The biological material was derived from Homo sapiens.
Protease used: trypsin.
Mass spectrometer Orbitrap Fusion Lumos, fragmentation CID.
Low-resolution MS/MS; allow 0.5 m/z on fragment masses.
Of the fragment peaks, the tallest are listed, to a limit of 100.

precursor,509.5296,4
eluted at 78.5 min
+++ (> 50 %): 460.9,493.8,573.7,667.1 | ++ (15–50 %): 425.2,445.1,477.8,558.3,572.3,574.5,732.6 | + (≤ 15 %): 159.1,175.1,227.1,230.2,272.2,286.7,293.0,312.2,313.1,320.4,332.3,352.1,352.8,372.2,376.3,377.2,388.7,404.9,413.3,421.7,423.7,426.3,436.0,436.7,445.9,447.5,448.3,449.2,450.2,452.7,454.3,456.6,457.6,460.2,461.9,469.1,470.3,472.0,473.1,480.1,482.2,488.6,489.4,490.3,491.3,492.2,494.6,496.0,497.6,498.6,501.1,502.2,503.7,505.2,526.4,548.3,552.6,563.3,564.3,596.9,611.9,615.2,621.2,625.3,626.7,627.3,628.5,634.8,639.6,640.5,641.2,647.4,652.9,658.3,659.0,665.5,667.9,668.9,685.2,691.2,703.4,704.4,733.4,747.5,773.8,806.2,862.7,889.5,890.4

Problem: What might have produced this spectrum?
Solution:
1) [+229.1629]-YGIK[+229.1629]PEWMM[+15.9949]IHR	very strong

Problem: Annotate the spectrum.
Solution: {"b4(2+)": 460.9, "b7(2+)": 667.1, "b6(2+)": 573.7, "y4": 572.3, "b8(2+)": 732.6, "y8(2+)": 558.3, "y6(2+)": 445.1, "y3": 425.2, "y5": 703.4, "b11(3+)": 621.2, "y5(2+)": 352.1, "b9(2+)": 806.2, "y2": 312.2, "y5 isotope": 704.4, "y6": 889.5, "y3 isotope": 426.3, "y1": 175.1, "imm(W)": 159.1, "b2": 450.2, "b3": 563.3, "y6 isotope": 890.4}

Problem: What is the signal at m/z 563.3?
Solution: The signal at m/z 563.3 is annotated b3: the first 3 residues (YGI), charge 1+.